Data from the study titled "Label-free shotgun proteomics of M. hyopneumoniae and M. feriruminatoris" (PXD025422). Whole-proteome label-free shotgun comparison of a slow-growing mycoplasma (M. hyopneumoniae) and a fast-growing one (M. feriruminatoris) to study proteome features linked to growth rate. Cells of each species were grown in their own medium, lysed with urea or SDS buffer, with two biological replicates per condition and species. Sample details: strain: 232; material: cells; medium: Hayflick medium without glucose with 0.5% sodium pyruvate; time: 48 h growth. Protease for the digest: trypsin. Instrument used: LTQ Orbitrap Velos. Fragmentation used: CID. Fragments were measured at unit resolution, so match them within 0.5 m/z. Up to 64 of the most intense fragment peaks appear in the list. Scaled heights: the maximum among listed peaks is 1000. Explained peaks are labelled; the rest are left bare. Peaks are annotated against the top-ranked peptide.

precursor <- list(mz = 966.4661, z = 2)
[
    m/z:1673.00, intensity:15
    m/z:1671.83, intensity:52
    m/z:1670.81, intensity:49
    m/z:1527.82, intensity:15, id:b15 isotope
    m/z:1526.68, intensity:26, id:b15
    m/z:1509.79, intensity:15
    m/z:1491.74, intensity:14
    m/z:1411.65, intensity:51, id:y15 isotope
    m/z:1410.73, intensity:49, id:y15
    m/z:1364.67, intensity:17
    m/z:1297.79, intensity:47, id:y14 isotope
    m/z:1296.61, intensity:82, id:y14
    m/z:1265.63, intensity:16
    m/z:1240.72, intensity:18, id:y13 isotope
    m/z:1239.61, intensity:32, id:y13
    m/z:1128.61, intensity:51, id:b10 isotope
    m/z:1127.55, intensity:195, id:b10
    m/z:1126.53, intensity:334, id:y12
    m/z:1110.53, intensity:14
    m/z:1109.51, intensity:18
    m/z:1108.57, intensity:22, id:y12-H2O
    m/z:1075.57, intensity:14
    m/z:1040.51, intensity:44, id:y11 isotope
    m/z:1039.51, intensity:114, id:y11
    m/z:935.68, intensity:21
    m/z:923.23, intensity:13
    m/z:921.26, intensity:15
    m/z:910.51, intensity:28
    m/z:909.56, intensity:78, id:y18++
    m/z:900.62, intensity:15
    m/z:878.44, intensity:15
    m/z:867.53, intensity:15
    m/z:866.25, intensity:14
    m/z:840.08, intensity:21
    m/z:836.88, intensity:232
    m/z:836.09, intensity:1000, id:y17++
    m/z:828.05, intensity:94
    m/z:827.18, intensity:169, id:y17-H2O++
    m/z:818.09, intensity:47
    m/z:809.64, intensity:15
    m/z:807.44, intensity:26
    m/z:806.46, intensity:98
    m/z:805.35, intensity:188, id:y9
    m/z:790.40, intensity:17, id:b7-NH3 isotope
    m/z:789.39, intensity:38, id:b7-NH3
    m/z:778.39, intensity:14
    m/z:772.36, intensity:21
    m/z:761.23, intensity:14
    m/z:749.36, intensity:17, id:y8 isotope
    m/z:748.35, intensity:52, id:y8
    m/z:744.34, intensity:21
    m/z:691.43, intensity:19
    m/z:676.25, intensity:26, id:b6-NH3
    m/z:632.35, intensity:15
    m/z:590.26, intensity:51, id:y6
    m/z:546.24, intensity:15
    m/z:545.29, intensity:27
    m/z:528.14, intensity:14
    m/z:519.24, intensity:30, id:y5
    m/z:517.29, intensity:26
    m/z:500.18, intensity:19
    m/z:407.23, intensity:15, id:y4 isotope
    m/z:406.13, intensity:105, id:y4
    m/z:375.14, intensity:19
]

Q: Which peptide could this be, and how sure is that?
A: NFPYNGISSFGGTAIGSSR - confident, 99%